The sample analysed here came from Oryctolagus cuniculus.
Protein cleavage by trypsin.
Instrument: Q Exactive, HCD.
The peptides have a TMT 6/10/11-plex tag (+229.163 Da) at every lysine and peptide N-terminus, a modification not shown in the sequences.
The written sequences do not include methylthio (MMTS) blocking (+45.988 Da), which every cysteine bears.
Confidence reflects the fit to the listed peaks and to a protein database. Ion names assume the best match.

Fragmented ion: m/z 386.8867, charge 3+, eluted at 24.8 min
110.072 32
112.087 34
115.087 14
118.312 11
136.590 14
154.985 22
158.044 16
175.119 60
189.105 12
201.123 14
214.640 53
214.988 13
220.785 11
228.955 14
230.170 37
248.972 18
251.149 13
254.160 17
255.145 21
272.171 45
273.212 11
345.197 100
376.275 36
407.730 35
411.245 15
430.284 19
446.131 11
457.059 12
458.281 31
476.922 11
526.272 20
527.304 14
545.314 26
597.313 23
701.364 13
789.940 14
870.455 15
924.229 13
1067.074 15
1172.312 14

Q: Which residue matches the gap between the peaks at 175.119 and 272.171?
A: The separation is 97.052, consistent with proline (P) at residue mass 97.053.

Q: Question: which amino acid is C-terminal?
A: The residue is arginine (R).

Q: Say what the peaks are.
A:
* 175.119 = y1 +R
* 272.171 = y2 +P
* 136.590 = y2++
* 214.640 = y3++ +R
* 701.364 = y6 +SAD
* 407.730 = y7++ +L
* 345.197 = b1 +D
* 458.281 = b2 +L
* 545.314 = b3 +S
* 254.160 = y2-H2O
* 255.145 = y2-NH3
* 411.245 = y3-NH3
* 526.272 = y4-NH3
* 597.313 = y5-NH3
* 527.304 = b3-H2O
* 870.455 = b6-NH3
* 430.284 = a2
* 201.123 = int. LS
* 112.087 = imm R-NH3
* 230.170 = intact tag

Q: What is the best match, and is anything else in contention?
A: DLSADRPR
Probability correct: 98%
Could also be: nothing close

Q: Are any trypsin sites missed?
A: It has none.

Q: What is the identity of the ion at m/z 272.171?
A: The peak at m/z 272.171 is y2: the last 2 residues (PR), charge 1+.

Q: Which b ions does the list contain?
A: b1, b2 and b3.